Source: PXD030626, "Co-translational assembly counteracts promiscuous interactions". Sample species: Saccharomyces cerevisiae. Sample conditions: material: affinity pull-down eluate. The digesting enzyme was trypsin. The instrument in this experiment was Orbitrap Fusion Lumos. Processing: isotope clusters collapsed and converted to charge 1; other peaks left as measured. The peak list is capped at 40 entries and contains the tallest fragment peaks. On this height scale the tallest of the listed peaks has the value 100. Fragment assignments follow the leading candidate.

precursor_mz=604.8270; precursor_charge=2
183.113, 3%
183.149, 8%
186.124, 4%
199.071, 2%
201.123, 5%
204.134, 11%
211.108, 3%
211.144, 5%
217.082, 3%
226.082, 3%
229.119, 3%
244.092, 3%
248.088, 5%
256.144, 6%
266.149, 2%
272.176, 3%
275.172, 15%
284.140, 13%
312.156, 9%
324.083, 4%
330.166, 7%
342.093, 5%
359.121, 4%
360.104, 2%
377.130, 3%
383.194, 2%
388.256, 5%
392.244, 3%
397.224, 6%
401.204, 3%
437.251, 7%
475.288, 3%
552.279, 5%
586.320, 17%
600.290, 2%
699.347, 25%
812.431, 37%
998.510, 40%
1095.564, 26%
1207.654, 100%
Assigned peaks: {"183.149": "a2", "211.144": "b2", "397.224": "b3", "437.251": "y3", "552.279": "y4", "699.347": "y5", "812.431": "y6", "998.510": "y7", "1095.564": "y8"}
Proposed sequence: LPWLFDVYR (very strong, 99%)
Elemental formula: C61H85N13O13
Calculated monoisotopic mass: 1207.6390 Da
Bond coverage: 6 of 8
Source protein: Lipid droplet hydrolase 1 (LDH1, P38139)
Protein positions: 230-238
Organism: Saccharomyces cerevisiae
Residues whose order the peaks leave open: V7-R9